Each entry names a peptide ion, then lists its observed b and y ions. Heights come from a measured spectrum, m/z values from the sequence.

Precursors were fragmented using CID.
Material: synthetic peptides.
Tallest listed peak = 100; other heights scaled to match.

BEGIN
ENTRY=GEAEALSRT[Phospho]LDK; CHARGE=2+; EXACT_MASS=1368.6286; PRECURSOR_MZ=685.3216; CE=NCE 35
Ion m/z  Abundance  ion
258.108  28  b3
262.140  38  y2
375.224  51  y3
387.151  14  b4
400.189  2  y6++
407.706  7  b8++
458.188  65  b5
492.250  87  y8++
498.213  23  b9++
554.755  17  b10++
556.238  32  y4
571.272  26  b6
592.290  100  y10++
612.269  15  b11++
656.811  71  y11++
658.304  27  b7
712.339  14  y5
799.371  57  y6
814.405  84  b8
912.455  30  y7
983.492  20  y8
995.419  24  b9
1108.503  9  b10
1112.535  4  y9
1183.572  2  y10
1223.530  65  b11
END

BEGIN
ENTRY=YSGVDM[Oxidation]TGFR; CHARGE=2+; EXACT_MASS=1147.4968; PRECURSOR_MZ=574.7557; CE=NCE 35
Ion m/z  Abundance  ion
175.119  3  y1
251.103  19  b2
308.124  7  b3
322.187  4  y2
371.663  4  y6++
379.209  42  y3
407.193  14  b4
421.197  2  y7++
449.708  19  y8++
480.257  16  y4
493.224  18  y9++
522.219  12  b5
627.292  22  y5
669.255  5  b6
742.319  100  y6
770.303  2  b7
827.324  2  b8
841.387  11  y7
898.409  78  y8
974.392  3  b9
985.441  11  y9
END

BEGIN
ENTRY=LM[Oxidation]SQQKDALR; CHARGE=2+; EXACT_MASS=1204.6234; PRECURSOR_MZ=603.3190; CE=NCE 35
Ion m/z  Abundance  ion
261.127  20  b2
359.240  100  y3
473.259  90  y8++
474.267  60  y4
546.777  30  y9++
730.421  40  y6
847.398  50  b7
858.479  30  y7
945.511  80  y8
1031.519  20  b9
END

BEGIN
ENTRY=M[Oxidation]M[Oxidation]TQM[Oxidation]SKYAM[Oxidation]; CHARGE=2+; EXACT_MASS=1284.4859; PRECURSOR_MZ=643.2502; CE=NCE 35
Ion m/z  Abundance  ion
237.090  37  y2
295.078  53  b2
381.662  5  y6++
396.126  11  b3
400.154  16  y3
445.691  5  y7++
496.215  26  y8++
524.184  21  b4
525.209  37  b8++
528.249  37  y4
560.727  58  b9++
569.732  26  y9++
615.281  95  y5
762.316  47  y6
886.347  16  b7
890.375  26  y7
991.422  79  y8
1049.410  37  b8
1120.447  100  b9
END

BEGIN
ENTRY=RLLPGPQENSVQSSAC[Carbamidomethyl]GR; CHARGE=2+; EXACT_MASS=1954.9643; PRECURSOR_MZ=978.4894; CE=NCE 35
Ion m/z  Abundance  ion
383.277  29  b3
392.171  11  y3
463.208  7  y4
533.241  4  y10++
537.351  7  b5
550.240  7  y5
596.328  7  b11++
597.762  4  y11++
634.404  11  b6
637.272  21  y6
661.791  7  y12++
710.318  11  y13++
738.828  7  y14++
747.389  7  b14++
762.462  11  b7
765.331  18  y7
787.355  57  y15++
843.897  7  y16++
864.399  29  y8
891.505  68  b8
900.439  7  y17++
951.431  54  y9
1005.548  21  b9
1065.474  100  y10
1092.580  11  b10
1191.648  29  b11
1194.517  18  y11
1319.707  32  b12
1322.575  4  y12
1406.739  11  b13
1419.628  14  y13
1476.650  14  y14
1493.771  11  b14
1564.808  18  b15
1573.702  57  y15
1686.786  14  y16
1724.839  4  b16
1781.860  14  b17
1799.870  29  y17
END

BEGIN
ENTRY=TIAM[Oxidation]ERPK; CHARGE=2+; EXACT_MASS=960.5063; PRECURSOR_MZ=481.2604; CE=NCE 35
Ion m/z  Abundance  ion
215.139  30  b2
244.166  7  y2
286.176  7  b3
338.676  2  y5++
359.681  1  b6++
374.195  100  y6++
400.267  24  y3
430.737  11  y7++
433.212  3  b4
529.309  12  y4
562.254  7  b5
676.345  13  y5
718.355  15  b6
747.382  94  y6
END

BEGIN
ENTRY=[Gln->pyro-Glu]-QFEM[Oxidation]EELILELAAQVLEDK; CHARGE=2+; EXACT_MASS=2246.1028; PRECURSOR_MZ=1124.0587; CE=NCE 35
Ion m/z  Abundance  ion
388.150  2  b3
391.182  27  y3
493.779  1  y9++
504.266  26  y4
535.186  8  b4
558.301  2  y10++
603.335  21  y5
664.228  15  b5
671.385  2  y12++
727.927  3  y13++
731.393  31  y6
792.448  4  y14++
793.271  44  b6
802.430  100  y7
856.969  4  y15++
873.468  77  y8
906.355  78  b7
930.487  2  y16++
986.552  50  y9
995.008  3  y17++
1019.439  83  b8
1068.543  22  y18++
1115.594  26  y10
1132.523  24  b9
1228.678  76  y11
1261.566  36  b10
1341.762  25  y12
1374.650  39  b11
1445.687  46  b12
1454.846  8  y13
1516.724  28  b13
1583.889  2  y14
1644.783  2  b14
1712.932  1  y15
1743.851  29  b15
1856.935  32  b16
1859.967  3  y16
1985.978  2  b17
END

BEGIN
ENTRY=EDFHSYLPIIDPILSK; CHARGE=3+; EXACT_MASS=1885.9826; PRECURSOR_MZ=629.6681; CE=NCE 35
Ion m/z  Abundance  ion
279.186  2  y5++
347.229  1  y3
393.242  8  y7++
446.695  7  b7++
460.313  3  y4
495.222  46  b8++
498.310  100  y9++
529.204  5  b4
551.764  35  b9++
554.852  8  y10++
557.366  24  y5
608.306  21  b10++
616.236  7  b5
665.819  5  b11++
672.393  32  y6
679.900  1  y12++
714.346  2  b12++
748.430  2  y13++
770.888  2  b13++
779.299  6  b6
785.477  51  y7
821.964  2  y14++
827.430  3  b14++
870.946  5  b15++
879.477  1  y15++
892.384  46  b7
898.561  8  y8
989.436  1  b8
995.614  14  y9
1102.520  8  b9
END

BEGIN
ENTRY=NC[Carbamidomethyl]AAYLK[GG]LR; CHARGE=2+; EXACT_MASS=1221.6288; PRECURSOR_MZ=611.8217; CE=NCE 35
Ion m/z  Abundance  ion
175.119  11  y1
275.081  42  b2
288.203  28  y2
322.216  17  y4++
346.118  36  b3
417.155  49  b4
468.224  38  b7++
524.766  18  b8++
530.341  73  y3
554.800  100  y8++
580.218  54  b5
643.425  61  y4
693.302  21  b6
806.488  93  y5
877.525  68  y6
935.440  13  b7
948.562  72  y7
1048.524  13  b8
1108.593  2  y8
END

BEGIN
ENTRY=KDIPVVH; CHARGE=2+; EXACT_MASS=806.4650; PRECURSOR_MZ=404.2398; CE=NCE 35
Ion m/z  Abundance  ion
156.077  73  y1
226.137  11  y4++
227.637  1  b4++
244.129  8  b2
255.145  17  y2
326.705  3  b6++
340.192  15  y6++
354.214  3  y3
357.213  29  b3
451.266  79  y4
454.266  1  b4
553.334  8  b5
564.350  36  y5
652.403  77  b6
679.377  100  y6
END